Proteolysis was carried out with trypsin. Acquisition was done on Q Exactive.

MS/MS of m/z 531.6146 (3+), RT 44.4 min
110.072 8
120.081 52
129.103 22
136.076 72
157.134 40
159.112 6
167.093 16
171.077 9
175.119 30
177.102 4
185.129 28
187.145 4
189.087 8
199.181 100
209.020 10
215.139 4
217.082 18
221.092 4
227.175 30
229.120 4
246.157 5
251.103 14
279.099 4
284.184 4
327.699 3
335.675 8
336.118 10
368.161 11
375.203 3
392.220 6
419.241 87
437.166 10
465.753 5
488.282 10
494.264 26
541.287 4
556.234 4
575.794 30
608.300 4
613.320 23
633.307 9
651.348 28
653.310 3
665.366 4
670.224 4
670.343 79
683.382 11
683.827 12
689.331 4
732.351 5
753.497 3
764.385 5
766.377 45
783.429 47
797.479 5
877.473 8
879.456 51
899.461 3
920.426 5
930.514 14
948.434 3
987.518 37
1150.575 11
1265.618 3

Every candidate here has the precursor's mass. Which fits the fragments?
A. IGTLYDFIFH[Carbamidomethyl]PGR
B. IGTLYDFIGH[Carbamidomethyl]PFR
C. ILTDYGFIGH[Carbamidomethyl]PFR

C. Matched fragment ions of the b and y series: 6 for A, 8 for B and 16 for C.

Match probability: 0.90
Identified fragments:
175.12,y1 +R
419.24,y3 +PF
613.32,y4 +H[Carbamidomethyl]
670.34,y5 +G
335.68,y5++
783.43,y6 +I
392.22,y6++
465.75,y7++ +F
987.52,y8 +G
494.26,y8++
1150.58,y9 +Y
575.79,y9++
1265.62,y10 +D
633.31,y10++
683.83,y11++ +T
227.18,b2 +IL
653.31,y5-NH3
199.18,a2
187.15,internal LT-CO
189.09,internal TD-CO
215.14,internal LT
217.08,internal TD
221.09,internal YG
251.10,internal DY-CO
279.10,internal DY
336.12,internal DYG
368.16,internal YGF
375.20,internal GFIG
437.17,internal TDYG
110.07,imm(H)
120.08,imm(F)
136.08,imm(Y)